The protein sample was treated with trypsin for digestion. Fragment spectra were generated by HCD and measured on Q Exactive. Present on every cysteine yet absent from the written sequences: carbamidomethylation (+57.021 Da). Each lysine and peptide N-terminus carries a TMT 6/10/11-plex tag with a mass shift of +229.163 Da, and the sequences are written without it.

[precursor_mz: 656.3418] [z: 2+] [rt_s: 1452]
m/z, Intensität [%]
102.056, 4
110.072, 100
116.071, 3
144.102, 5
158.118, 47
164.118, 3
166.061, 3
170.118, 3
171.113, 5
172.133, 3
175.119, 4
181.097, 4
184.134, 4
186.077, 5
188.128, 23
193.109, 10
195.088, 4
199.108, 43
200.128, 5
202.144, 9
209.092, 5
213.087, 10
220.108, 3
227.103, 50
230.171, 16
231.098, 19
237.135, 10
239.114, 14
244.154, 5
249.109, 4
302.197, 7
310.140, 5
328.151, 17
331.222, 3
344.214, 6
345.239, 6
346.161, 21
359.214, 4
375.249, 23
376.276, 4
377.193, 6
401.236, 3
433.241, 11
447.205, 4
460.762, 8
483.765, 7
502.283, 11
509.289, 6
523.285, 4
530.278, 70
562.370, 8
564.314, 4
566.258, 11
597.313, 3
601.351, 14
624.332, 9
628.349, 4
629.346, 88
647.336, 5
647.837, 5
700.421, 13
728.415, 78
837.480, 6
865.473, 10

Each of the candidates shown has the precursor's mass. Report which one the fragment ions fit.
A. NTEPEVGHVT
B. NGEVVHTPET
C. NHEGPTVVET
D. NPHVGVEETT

Best fit: B
Ion types: b and y; matched: 1 for A, 11 for B, 2 for C and 1 for D.

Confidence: 0.99
Peaks accounted for:
249.109: y2
346.161: y3
447.205: y4
344.214: b1
401.236: b2
530.278: b3
629.346: b4
728.415: b5
865.473: b6
433.241: b6^2+
483.765: b7^2+
102.056: y1-18
231.098: y2-18
328.151: y3-18
566.258: y5-18
523.285: b8-18^2+
502.283: a3
601.351: a4
700.421: a5
837.480: a6
647.336: prec-18^2+
171.113: internal TP-28
181.097: internal TP-18
199.108: internal TP
209.092: internal PE-18
227.103: internal PE
237.135: internal VH
239.114: internal HT
110.072: Imm-H
230.171: cleaved tag
647.837: prec-18^2+ M+1